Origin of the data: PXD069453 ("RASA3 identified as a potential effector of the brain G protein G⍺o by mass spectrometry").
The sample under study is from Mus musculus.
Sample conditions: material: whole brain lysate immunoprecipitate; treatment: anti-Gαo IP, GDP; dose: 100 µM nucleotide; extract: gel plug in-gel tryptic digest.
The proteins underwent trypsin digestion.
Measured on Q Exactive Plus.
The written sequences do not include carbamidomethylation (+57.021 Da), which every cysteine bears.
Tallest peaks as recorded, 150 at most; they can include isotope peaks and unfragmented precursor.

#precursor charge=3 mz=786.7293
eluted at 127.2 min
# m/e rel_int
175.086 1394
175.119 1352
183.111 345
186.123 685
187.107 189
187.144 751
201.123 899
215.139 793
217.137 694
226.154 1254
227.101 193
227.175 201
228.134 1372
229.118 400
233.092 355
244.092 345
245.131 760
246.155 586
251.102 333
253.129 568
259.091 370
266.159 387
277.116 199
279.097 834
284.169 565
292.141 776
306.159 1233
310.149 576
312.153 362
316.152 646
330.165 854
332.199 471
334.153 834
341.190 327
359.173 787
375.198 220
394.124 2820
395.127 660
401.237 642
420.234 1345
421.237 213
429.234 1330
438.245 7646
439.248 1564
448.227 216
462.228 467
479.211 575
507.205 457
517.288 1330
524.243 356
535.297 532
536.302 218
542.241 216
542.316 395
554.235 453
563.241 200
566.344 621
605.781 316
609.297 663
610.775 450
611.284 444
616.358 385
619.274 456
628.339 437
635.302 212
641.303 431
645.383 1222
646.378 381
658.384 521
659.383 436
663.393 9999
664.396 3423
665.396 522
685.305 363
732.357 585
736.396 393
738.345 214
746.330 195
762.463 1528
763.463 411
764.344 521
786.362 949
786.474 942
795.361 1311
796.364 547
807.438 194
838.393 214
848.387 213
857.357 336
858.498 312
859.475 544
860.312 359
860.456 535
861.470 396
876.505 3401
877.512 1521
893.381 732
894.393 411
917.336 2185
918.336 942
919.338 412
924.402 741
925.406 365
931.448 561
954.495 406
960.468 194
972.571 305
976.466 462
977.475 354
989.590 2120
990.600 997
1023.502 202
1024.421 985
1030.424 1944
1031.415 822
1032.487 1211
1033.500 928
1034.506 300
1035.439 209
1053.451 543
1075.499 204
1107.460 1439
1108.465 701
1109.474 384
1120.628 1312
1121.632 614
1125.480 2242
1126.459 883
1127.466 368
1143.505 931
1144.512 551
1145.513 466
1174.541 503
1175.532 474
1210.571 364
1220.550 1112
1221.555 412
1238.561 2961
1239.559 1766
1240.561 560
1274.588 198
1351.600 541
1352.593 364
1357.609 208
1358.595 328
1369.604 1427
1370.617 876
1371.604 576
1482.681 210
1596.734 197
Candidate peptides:
1. YDDLKEEMTLMLNVPKPGHK - firm
Elemental formula: C104H168N26O32S2
Matched intensity: 61%
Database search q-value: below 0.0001
Protein: Unconventional myosin-Va (Myo5a, Q99104)
Protein positions: 1092-1111
Organism: Mus musculus
Residues whose order the peaks leave open: Y1-D2, H19-K20
Identified fragments:
  284.17 y2
  341.19 y3
  438.25 y4
  566.34 y5
  663.39 y6
  332.20 y6 2+
  762.46 y7
  876.51 y8
  989.59 y9
  1120.63 y10
  279.10 b2
  394.12 b3
  507.21 b4
  635.30 b5
  764.34 b6
  893.38 b7
  1024.42 b8
  1125.48 b9
  563.24 b9 2+
  1238.56 b10
  1369.60 b11
  685.31 b11 2+
  1482.68 b12
  1596.73 b13
  266.16 y2-H2O
  420.23 y4-H2O
  859.48 y8-NH3
  972.57 y9-NH3
  746.33 b6-H2O
  1107.46 b9-H2O
  554.24 b9-H2O 2+
  1220.55 b10-H2O
  610.78 b10-H2O 2+
  1351.60 b11-H2O
  251.10 a2
  479.21 a4
  1210.57 a10
  187.14 internal TL-CO
  201.12 internal DL-CO
  215.14 internal TL
  217.14 internal LM-CO
  226.15 internal PK
  228.13 internal LN
  229.12 internal DL
  245.13 internal LM
  259.09 internal EE
  292.14 internal PGH
  359.17 internal MLN
  517.29 internal PKPGH
  395.13 b3 isotope
  421.24 y4-H2O isotope
  439.25 y4 isotope
  664.40 y6 isotope
  665.40 y6 2nd isotope
  763.46 y7 isotope
  877.51 y8 isotope
  990.60 y9 isotope
  1108.47 b9-H2O isotope
  1109.47 b9-H2O 2nd isotope
  1121.63 y10 isotope
  1221.56 b10-H2O isotope
  1239.56 b10 isotope
  1240.56 b10 2nd isotope
  1352.59 b11-H2O isotope
  1370.62 b11 isotope